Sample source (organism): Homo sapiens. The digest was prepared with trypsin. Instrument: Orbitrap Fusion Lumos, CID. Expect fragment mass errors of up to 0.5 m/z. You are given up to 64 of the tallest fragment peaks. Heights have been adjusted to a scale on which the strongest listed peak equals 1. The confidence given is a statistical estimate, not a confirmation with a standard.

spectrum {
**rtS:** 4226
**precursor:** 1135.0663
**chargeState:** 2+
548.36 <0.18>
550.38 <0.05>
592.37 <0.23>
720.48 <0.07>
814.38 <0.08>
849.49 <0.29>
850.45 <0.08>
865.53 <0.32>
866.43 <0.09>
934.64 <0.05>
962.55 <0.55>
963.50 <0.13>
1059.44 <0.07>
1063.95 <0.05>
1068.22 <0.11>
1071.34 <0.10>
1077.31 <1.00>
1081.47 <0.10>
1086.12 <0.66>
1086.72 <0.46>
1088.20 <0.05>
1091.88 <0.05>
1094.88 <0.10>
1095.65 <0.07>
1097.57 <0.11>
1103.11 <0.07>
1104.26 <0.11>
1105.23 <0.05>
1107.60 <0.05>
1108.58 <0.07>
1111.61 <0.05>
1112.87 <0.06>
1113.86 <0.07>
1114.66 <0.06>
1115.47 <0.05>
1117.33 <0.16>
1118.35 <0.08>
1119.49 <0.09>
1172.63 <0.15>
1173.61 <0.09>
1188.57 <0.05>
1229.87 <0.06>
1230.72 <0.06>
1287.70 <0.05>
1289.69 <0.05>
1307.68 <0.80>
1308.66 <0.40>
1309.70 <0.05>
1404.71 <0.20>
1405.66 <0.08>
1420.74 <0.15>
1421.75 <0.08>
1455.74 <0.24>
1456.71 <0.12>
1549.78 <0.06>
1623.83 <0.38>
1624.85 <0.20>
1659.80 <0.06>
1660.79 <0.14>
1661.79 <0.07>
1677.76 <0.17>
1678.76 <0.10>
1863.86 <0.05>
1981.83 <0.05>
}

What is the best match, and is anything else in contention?
(tmtpro)-TADQEIPETDWEVYLR (0.99)

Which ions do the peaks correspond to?
550.38 y4+; 592.37 b3+; 720.48 b4+; 849.49 b5+; 850.45 b5+ iso1; 865.53 y6+; 866.43 y6+ iso1; 934.64 a6+; 962.55 b6+; 1081.47 y8+; 1188.57 b8+; 1307.68 y10+; 1308.66 y10+ iso1; 1404.71 b10+; 1405.66 b10+ iso1; 1420.74 y11+; 1421.75 y11+ iso1; 1549.78 y12+; 1659.80 y13-H2O+; 1660.79 y13-NH3+; 1661.79 y13-NH3+ iso1; 1677.76 y13+; 1678.76 y13+ iso1; 1863.86 y15+; 1981.83 b14+

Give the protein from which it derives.
Replication factor C subunit 3 (RFC3, P40938), residues 241 to 256.

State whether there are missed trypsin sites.
No, none.

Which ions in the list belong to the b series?
b3, b4, b5, b6, b8, b10 and b14.

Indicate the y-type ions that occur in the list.
y4, y6, y8, y10, y11, y12, y13 and y15.